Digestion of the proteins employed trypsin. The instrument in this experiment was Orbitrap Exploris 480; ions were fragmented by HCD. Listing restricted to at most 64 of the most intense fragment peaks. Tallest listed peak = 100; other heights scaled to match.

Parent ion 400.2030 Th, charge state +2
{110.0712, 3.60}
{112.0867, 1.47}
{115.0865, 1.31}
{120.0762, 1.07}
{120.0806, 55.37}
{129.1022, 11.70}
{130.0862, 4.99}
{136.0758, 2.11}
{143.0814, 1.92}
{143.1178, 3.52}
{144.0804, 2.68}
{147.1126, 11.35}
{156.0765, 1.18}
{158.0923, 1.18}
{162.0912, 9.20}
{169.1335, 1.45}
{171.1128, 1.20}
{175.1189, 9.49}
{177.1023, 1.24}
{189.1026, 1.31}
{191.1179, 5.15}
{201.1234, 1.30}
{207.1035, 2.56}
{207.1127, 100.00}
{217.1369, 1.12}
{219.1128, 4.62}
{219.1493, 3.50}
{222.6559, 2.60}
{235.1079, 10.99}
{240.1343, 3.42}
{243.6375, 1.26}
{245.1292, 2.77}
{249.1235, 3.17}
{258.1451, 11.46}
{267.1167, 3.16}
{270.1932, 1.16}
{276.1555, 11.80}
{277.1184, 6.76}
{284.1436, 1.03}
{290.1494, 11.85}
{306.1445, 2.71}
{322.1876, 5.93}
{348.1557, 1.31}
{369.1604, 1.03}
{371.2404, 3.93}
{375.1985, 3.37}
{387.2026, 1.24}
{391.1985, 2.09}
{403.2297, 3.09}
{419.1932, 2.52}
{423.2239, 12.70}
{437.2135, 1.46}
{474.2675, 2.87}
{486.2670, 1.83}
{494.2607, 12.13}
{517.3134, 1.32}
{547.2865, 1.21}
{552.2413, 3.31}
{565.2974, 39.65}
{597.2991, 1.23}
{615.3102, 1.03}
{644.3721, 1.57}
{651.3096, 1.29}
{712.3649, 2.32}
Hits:
1) AAYAFEK (confidence 0.95)
Molecular formula: C38H54N8O11
Theoretical neutral mass: 798.3912 Da
Precursor mass error: +0.3 ppm
Explained intensity: 33%
Observed mass: 798.391 Da
Residues whose order the peaks leave open: none
Annotation:
| m/z | ion |
|---|---|
| 115.09 | a2 |
| 120.08 | imm. F |
| 129.10 | y1-H2O |
| 130.09 | y1-NH3 |
| 136.08 | imm. Y |
| 143.08 | b2 |
| 147.11 | y1 |
| 258.15 | y2-H2O |
| 276.16 | y2 |
| 306.14 | b3 |
| 348.16 | int(AFE) |
| 391.20 | precursor-H2O^2 |
| 423.22 | y3 |
| 494.26 | y4 |